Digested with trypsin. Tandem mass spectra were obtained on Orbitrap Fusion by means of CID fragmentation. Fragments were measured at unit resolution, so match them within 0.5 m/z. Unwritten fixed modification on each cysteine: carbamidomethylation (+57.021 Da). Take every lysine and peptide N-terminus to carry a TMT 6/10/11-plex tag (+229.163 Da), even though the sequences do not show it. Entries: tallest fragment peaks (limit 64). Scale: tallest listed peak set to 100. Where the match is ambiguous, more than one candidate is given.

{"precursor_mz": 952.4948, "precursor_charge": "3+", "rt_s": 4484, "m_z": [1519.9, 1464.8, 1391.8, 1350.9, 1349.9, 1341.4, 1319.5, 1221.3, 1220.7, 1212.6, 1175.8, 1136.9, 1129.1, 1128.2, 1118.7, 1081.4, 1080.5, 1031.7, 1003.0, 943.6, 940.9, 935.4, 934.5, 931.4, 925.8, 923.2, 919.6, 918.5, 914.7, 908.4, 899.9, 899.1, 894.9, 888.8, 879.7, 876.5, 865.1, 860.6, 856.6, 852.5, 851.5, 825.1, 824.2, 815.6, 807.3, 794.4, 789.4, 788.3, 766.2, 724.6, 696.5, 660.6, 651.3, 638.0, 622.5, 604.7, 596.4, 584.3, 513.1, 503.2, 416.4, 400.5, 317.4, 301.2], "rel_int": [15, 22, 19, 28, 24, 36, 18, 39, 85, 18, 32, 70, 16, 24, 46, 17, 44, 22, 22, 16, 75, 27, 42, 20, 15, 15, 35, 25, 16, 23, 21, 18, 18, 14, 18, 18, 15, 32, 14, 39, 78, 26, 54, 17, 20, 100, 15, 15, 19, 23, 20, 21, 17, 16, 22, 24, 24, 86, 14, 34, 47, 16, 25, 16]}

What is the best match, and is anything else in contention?
SVPAPLGPGLGSEQQQQQQQQQHR (firm)

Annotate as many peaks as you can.
b2+ (416.4), b4+ (584.3), y5+ or b13++ (696.5), b6+ (794.4), b15-H2O++ (815.6), y6+ (824.2), y6+ 13C (825.1), b7+ (851.5), b7+ 13C (852.5), b16-H2O++ (879.7), b16++ (888.8), y15++ (925.8), y7-H2O+ (934.5), y7-H2O+ 13C (935.4), b17-H2O++ (943.6), y17++ (1003.0), y18++ (1031.7), y8+ (1080.5), y8+ 13C (1081.4), b10+ (1118.7), y20++ (1136.9), b11+ (1175.8), y22++ (1220.7), b23++ (1341.4), b13+ (1391.8), y11+ (1464.8), b14+ (1519.9)

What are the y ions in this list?
y6, y8, y11, y15, y17, y18, y20 and y22.